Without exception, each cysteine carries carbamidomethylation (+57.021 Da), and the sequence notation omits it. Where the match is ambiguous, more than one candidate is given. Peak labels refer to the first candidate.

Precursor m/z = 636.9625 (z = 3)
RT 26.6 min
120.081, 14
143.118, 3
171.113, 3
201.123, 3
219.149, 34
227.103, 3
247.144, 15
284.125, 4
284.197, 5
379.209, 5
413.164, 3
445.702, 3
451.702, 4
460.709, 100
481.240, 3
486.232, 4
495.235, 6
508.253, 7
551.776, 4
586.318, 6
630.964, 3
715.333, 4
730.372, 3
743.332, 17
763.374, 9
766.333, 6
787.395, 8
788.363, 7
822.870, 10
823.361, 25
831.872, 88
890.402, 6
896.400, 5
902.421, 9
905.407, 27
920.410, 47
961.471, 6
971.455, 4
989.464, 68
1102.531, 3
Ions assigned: 379.21 is y3 | 508.25 is y4 | 766.33 is y6 | 823.36 is y7 | 920.41 is y8 | 460.71 is y8^2+ | 788.36 is y14^2+ | 831.87 is y15^2+ | 905.41 is y16^2+ | 247.14 is b2 | 763.37 is b7 | 989.46 is b9 | 495.24 is b9^2+ | 451.70 is y8-18^2+ | 822.87 is y15-18^2+ | 896.40 is y16-18^2+ | 971.46 is b9-18 | 486.23 is b9-18^2+ | 219.15 is a2 | 961.47 is a9 | 630.96 is parent-18^3+ | 227.10 is int. PE | 284.13 is int. EPG | 413.16 is int. EPGE | 120.08 is F immonium
First choice: VFSGRESPEPGEEEFGR, probability 0.99
Elemental formula: C82H121N23O30; Backbone bonds with an ion: 9 of 16; Precursor neutral mass: 1907.866 Da; Stretches of unproven order: G4-S7, P8-E9, F15-R17

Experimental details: Sample conditions: run type: standard. The spectra were recorded with HCD fragmentation. The peptides are synthetic standards.